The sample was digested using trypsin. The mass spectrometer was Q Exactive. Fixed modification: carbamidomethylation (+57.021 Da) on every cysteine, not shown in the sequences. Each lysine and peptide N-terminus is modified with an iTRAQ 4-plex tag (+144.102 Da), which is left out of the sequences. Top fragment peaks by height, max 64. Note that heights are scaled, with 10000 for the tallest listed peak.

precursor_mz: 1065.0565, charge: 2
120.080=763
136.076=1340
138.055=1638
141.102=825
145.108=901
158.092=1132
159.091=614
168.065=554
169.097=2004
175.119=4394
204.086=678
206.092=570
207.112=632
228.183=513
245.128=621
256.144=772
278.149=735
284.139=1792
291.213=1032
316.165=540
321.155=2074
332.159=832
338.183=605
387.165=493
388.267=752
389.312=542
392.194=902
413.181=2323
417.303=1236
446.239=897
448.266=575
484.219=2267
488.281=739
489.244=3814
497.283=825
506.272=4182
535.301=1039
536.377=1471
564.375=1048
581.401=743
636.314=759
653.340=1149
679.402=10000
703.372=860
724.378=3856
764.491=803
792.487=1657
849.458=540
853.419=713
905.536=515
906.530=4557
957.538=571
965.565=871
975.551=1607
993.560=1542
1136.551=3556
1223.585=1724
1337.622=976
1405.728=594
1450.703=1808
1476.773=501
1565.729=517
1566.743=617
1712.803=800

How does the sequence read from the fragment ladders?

At charge 2+, a precursor m/z of 1065.0565 gives a neutral mass of 2128.098 Da.

Reading the y ions from the C-terminus, with water plus a proton (19.018) as the start:
y1 175.119: +156.101 = R
y2 338.183: +163.064 = Y
y4 506.272: +168.089 = tentatively A + P, order unknown
y5 653.340: +147.068 = F
y6 724.378: +71.038 = A
y7 853.419: +129.041 = E
y9 1136.551: +283.132 = tentatively P + W, order unknown
y10 1223.585: +87.034 = S
y11 1337.622: +114.037 = N
y12 1450.703: +113.081 = L/I
y13 1565.729: +115.026 = D
y14 1712.803: +147.074 = F
Whole peptide (MH+) minus the last y ion: 416.30 = K(+144.10) with the terminal +144.10

b series (read from the N-terminus; start 1.007, a proton):
b1 417.303: +416.296 = K(+144.10) with the terminal +144.10
b2 564.375: +147.072 = F
b3 679.402: +115.027 = D
b4 792.487: +113.085 = L/I
b5 906.530: +114.043 = N
b6 993.560: +87.030 = S
b 1405.728: +412.168 = a gap that this step does not resolve
b 1476.773: +71.045 = A

These singly charged ions give only part of the sequence: KFDLNS[gap 283.132]EAF[gap 168.089]YR. Each L may be isoleucine.

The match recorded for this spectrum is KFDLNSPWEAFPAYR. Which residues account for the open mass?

- PW: calculated 283.132, observed 283.132
- PA: calculated 168.090, observed 168.089
Total: 2128.099 Da calculated, 2128.098 Da from the precursor.

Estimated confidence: 0.99
Identified fragments:
immonium F 120.08
immonium Y 136.08
internal-PA-CO 141.10
tag ion 145.11
y1-NH3 158.09
immonium W 159.09
internal-PA 169.10
y1 175.12
internal-FP 245.13
internal-PW-CO 256.14
internal-PW 284.14
internal-AFP 316.17
y2-NH3 321.16
internal-PAY 332.16
y2 338.18
internal-WEA 387.17
a1 389.31
y3-NH3 392.19
internal-PWE 413.18
b1 417.30
internal-PWEA 484.22
y4-NH3 489.24
y4 506.27
a2 536.38
b2 564.38
y5-NH3 636.31
y5 653.34
b3 679.40
b9++ 703.37
y6 724.38
a4 764.49
b4 792.49
y7 853.42
b5 906.53
a6 965.57
b6-H2O 975.55
b6 993.56
y9 1136.55
y10 1223.59
y11 1337.62
b9 1405.73
y12 1450.70
b10 1476.77
y13 1565.73
y13 13C 1566.74
y14 1712.80